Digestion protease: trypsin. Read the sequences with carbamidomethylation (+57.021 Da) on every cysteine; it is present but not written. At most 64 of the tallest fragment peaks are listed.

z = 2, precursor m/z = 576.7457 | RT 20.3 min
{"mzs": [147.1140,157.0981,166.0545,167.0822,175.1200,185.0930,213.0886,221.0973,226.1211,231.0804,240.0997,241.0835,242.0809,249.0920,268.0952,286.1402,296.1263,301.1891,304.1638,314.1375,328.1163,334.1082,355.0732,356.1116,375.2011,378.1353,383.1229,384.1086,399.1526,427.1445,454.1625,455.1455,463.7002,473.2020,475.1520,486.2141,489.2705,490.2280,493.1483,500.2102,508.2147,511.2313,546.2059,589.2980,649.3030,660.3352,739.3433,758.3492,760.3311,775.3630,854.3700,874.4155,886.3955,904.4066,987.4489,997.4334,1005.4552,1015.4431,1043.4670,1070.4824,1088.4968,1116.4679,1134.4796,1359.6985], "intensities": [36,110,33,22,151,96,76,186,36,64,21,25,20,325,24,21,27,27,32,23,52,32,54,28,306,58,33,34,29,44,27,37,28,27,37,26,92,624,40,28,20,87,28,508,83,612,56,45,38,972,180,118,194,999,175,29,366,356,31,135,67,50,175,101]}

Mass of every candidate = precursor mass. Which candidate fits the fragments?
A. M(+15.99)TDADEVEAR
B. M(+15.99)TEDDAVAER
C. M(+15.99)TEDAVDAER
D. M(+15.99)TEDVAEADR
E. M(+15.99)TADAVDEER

It's C: M(+15.99)TEDAVDAER.

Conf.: near certain
What each peak is: 175.12: y1, 304.16: y2, 375.20: y3, 490.23: y4, 589.30: y5, 660.34: y6, 775.36: y7, 904.41: y8, 1005.46: y9, 249.09: b2, 378.14: b3, 473.20: y4-NH3, 886.40: y8-H2O, 987.45: y9-H2O, 185.09: b2-CH4SO, 231.08: b2-H2O, 314.14: b3-CH4SO, 475.15: b4-H2O, 221.10: a2, 286.14: internal DAV